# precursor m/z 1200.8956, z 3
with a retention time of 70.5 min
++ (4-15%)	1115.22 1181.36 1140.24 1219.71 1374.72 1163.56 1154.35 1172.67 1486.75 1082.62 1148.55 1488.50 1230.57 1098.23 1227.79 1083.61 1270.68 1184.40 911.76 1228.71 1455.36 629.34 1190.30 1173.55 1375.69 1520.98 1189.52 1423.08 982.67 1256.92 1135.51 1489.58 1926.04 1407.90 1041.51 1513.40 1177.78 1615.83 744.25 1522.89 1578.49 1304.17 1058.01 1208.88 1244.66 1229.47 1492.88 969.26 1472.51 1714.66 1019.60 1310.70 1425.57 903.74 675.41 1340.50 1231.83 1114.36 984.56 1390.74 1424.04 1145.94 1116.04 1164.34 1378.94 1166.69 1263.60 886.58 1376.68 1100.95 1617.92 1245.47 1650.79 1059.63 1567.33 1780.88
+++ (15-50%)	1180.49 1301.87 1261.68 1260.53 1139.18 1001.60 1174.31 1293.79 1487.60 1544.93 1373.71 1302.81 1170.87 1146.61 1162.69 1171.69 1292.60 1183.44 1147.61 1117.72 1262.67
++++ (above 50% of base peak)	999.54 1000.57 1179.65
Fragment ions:
mz,ion
675.41,y5
999.54,y8
1146.61,y9
1260.53,y10
1373.71,y11
1486.75,y12
1615.83,y13
1926.04,y15
1423.08,y23^2
1487.60,y24^2
1139.18,y28^3
1058.01,b18^2
1301.87,b22^2
1520.98,b26^2
1098.23,y18-H2O^2
984.56,b17-H2O^2
1292.60,y21^2 or b22-H2O^2
1000.57,y8 isotope
1147.61,y9 isotope
1374.72,y11 isotope
Plausible peptides:
- ADAQQNKFNKDQQ[Deamidated]SAFYEILNM[Oxidation]PNLNEEQR | possible
- ADAQQNKFNKDQ[Deamidated]QSAFYEILNM[Oxidation]PNLNEEQR | unlikely
- ADAQQNKFN[Deamidated]KDQQSAFYEILNM[Oxidation]PNLNEEQR | unlikely
The doubt is over which residue is modified.
Protein match: Immunoglobulin G-binding protein A (spa, P38507) | Location: 93-122 | Organism: Staphylococcus aureus

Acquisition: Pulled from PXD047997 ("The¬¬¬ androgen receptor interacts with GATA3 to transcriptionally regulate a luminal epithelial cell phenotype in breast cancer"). The sample was prepared from Homo sapiens. Sample conditions: material: breast cancer cell line chromatin; extract: chromatin immunoprecipitation (RIME). Proteins were proteolysed with trypsin. The fragmentation method was CID, and the measurements were made on LTQ Orbitrap Velos. MS2 resolution: low (0.5 m/z tolerance).